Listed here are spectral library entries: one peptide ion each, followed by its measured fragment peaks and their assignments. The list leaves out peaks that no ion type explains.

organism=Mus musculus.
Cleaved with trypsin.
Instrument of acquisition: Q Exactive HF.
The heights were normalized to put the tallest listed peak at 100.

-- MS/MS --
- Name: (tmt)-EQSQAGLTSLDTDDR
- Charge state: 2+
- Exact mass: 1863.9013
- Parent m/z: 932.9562
Ion m/z   RA        label
290.146   100       y2
175.119   81        y1
230.170   62        intact tag
506.220   47        y4
359.213   41        b1
830.420   39        b6
702.362   35        b4
331.217   28        a1
487.272   26        b2
773.399   23        b5
674.367   22        a4
574.303   13        b3
459.276   12        a2
273.119   12        y2-NH3
943.503   10        b7
158.093   10        y1-NH3
546.309   6         a3
1359.698  6         b11
915.510   4         a7
217.082   4         internal-DT
684.351   4         b4-H2O
1113.570  4         b9-H2O
1378.636  4         y13
1092.515  4         y10
1044.555  4         b8
922.410   4         y8
734.331   3         y6
621.247   3         y5
405.173   3         y3
332.108   3         internal-DTD
How sure: 99%

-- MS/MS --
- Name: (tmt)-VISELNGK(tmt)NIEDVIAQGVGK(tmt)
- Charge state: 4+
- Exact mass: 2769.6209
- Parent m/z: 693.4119
Ion m/z   RA        label
433.297   100       y2
230.170   74        intact tag
589.386   51        y4
376.275   50        y1
658.397   38        b4
329.238   29        b1
532.366   27        y3
442.323   20        b2
301.243   17        a1
788.482   16        y6
771.481   15        b5
700.421   14        y5-NH3
717.446   7         y5
529.354   5         b3
630.399   4         a4
How sure: 99%

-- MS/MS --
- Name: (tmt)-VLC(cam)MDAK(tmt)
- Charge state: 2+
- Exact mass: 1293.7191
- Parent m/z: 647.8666
Ion m/z   RA        label
230.170   100       intact tag
447.313   27        y2
329.239   24        b1
376.276   23        y1
301.244   21        a1
848.420   14        b5
442.323   12        b2
966.496   8         y6
853.410   6         y5
602.354   6         b3
574.358   5         a3
562.340   4         y3
693.380   3         y4
133.043   3         imm(C(cam))
407.105   3         internal-C(cam)MD
733.394   2         b4
414.327   1         a2
919.456   1         b6
How sure: 99%

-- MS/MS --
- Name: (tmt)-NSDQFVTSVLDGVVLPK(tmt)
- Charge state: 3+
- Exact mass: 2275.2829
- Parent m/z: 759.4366
Ion m/z   RA        label
473.329   100       y2
821.400   64        b5
230.170   60        intact tag
674.331   47        b4
376.276   41        y1
120.081   33        imm(F)
920.468   22        b6
546.272   21        b3
1090.534  15        b8-H2O
586.413   13        y3
793.404   12        a5
685.482   12        y4
229.118   4         internal-LD
187.108   4         internal-SV
272.124   4         internal-DGV
201.123   3         internal-VT
646.335   3         a4
How sure: 99%

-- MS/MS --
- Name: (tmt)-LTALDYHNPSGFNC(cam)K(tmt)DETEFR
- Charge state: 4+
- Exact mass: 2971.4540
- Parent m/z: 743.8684
Ion m/z   RA        label
230.170   100       intact tag
136.076   71        imm(Y)
322.187   57        y2
906.513   57        b6
515.339   52        b3
301.129   38        internal-YH
343.254   36        b1
444.302   32        b2
908.431   32        y13²⁺
175.119   32        y1
681.320   31        y5
628.423   31        b4
120.081   24        imm(F)
878.518   24        a6
252.109   22        internal-HN
552.278   16        y4
273.135   14        internal-YH-CO
816.889   13        y11²⁺ isotope
859.903   13        y12²⁺
305.161   11        y2-NH3
315.259   11        a1
158.092   11        y1-NH3
415.172   9         internal-YHN
816.389   9         y11²⁺
487.344   9         a3
224.103   9         internal-PSG-H2O
965.952   8         y14²⁺ isotope
579.311   8         b8²⁺
714.342   6         y9²⁺
212.103   6         internal-NP
796.347   6         y6
965.452   6         y14²⁺
185.092   5         internal-PS
600.428   3         a4
242.114   3         internal-PSG
157.097   3         internal-PS-CO
451.230   3         y3
185.128   3         internal-AL
How sure: 99%